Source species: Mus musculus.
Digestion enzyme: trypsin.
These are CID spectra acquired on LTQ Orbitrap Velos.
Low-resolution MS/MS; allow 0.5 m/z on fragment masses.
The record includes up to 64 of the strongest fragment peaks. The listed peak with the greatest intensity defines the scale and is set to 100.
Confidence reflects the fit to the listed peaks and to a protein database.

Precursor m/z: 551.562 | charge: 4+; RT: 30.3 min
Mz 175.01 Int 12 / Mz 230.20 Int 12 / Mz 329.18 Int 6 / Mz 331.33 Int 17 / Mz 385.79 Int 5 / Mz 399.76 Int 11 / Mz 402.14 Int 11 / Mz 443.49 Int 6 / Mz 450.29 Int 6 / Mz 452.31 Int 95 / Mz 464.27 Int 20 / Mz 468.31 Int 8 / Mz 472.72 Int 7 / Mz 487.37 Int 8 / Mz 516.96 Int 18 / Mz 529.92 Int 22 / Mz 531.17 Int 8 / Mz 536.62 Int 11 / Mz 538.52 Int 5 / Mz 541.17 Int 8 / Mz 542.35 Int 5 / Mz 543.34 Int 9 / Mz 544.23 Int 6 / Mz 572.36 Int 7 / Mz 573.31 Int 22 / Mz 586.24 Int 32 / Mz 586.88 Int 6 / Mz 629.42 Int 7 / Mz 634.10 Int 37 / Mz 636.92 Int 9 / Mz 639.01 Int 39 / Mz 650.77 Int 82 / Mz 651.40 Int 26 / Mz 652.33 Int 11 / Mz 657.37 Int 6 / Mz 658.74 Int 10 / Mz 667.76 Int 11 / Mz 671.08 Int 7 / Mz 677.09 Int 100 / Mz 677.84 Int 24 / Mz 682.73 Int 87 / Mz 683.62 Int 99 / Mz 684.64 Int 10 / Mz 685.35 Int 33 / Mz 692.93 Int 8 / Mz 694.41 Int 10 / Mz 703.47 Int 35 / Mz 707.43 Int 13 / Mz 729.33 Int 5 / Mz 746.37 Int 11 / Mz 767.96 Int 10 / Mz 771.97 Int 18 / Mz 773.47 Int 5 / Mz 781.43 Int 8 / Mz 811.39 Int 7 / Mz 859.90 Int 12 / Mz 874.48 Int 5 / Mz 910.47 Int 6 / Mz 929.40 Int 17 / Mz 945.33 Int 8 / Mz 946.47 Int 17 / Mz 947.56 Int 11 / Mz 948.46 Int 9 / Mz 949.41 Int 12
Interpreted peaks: 175.01 is y1+ +R | 331.33 is y3++ +K(tmt)E | 452.31 is y5++ +LE | 516.96 is y6++ +E | 573.31 is y7++ +I | 639.01 is y8++ +M | 703.47 is y9++ +E | 767.96 is y10++ +E | 811.39 is y11++ +S | 859.90 is y12++ +P | 329.18 is b1+ +(tmt)-V | 399.76 is b5++ | 464.27 is b6++ +E | 529.92 is b7++ +M | 586.24 is b8++ +I | 650.77 is b9++ +E | 707.43 is b10++ +L | 771.97 is b11++ +E | 634.10 is b12+++ +K(tmt) | 677.09 is b13+++ +E | 773.47 is y4-NH3+ | 468.31 is b2-NH3+ | 781.43 is b5-NH3+ | 910.47 is b6-NH3+
First choice: (tmt)-VRPSEEMIELEK(tmt)ER - confident
Calculated monoisotopic mass: 2202.2084 Da
Explained intensity: 53%
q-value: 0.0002
Order not fixed by the main ion series: none